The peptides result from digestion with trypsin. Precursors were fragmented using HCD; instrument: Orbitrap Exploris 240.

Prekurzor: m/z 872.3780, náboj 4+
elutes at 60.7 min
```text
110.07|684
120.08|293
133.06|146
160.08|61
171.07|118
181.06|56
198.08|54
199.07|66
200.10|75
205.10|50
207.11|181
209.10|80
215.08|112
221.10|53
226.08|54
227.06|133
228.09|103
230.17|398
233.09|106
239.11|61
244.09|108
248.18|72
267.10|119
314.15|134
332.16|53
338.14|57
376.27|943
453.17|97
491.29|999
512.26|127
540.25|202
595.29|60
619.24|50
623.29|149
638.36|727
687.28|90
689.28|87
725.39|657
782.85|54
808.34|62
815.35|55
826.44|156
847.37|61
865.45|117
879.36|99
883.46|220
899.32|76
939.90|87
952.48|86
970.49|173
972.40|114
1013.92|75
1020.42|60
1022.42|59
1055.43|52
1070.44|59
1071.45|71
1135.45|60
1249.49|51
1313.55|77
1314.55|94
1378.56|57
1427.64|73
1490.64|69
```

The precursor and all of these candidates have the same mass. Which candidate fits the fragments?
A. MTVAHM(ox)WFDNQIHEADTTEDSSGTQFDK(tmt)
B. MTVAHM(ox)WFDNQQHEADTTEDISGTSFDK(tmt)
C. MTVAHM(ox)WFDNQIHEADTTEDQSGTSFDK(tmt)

Best fit: C
Series b and y, matched ions: 13 for A, 15 for B and 17 for C.

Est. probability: 95%
Annotation:
ion	m/z
imm(H)	110.07
imm(F)	120.08
a2	205.10
internal-AH	209.10
b2-H2O	215.08
whole tag	230.17
b2	233.09
internal-HE-CO	239.11
internal-DQ	244.09
internal-HE	267.10
b3-H2O	314.15
b3	332.16
internal-HEA	338.14
y1	376.27
internal-HEAD	453.17
y2	491.29
a5	512.26
b5	540.25
b6-CH4SO	623.29
y3	638.36
b6	687.28
b11++	689.28
y4	725.39
y5	826.44
y6-H2O	865.45
y6	883.46
y7-H2O	952.48
y7	970.49
b8	1020.42
b17++	1022.42
b9-CH4SO	1071.45
b9	1135.45
b10	1249.49
b11-CH4SO	1313.55
b11-CH4SO isotope	1314.55
b12	1490.64